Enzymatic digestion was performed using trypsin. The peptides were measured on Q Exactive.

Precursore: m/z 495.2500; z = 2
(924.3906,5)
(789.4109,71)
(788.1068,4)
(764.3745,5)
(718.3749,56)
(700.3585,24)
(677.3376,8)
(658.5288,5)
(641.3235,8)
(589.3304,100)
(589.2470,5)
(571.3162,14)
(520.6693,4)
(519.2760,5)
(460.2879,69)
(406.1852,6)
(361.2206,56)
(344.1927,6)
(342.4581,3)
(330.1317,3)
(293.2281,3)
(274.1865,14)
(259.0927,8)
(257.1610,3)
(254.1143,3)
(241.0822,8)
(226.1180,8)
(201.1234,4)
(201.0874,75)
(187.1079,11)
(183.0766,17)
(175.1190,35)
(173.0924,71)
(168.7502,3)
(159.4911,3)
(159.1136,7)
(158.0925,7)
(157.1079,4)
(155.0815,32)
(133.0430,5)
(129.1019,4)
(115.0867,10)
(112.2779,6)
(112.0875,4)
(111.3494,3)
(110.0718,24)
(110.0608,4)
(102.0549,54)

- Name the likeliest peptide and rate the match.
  {"EAAEEVSVR": 0.99}

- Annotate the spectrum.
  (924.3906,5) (unassigned)
(789.4109,71) (y7)
(788.1068,4) (unassigned)
(764.3745,5) (unassigned)
(718.3749,56) (y6)
(700.3585,24) (y6-H2O)
(677.3376,8) (unassigned)
(658.5288,5) (unassigned)
(641.3235,8) (unassigned)
(589.3304,100) (y5)
(589.2470,5) (unassigned)
(571.3162,14) (y5-H2O)
(520.6693,4) (unassigned)
(519.2760,5) (unassigned)
(460.2879,69) (y4)
(406.1852,6) (unassigned)
(361.2206,56) (y3)
(344.1927,6) (y3-NH3)
(342.4581,3) (unassigned)
(330.1317,3) (AEE internal)
(293.2281,3) (unassigned)
(274.1865,14) (y2)
(259.0927,8) (EE internal)
(257.1610,3) (y2-NH3)
(254.1143,3) (b3-H2O)
(241.0822,8) (EE-H2O internal)
(226.1180,8) (unassigned)
(201.1234,4) (unassigned)
(201.0874,75) (b2)
(187.1079,11) (VS internal)
(183.0766,17) (b2-H2O)
(175.1190,35) (y1)
(173.0924,71) (a2)
(168.7502,3) (unassigned)
(159.4911,3) (unassigned)
(159.1136,7) (VS-CO internal)
(158.0925,7) (y1-NH3)
(157.1079,4) (y1-H2O)
(155.0815,32) (unassigned)
(133.0430,5) (unassigned)
(129.1019,4) (unassigned)
(115.0867,10) (unassigned)
(112.2779,6) (unassigned)
(112.0875,4) (Imm-R-NH3)
(111.3494,3) (unassigned)
(110.0718,24) (unassigned)
(110.0608,4) (unassigned)
(102.0549,54) (a1)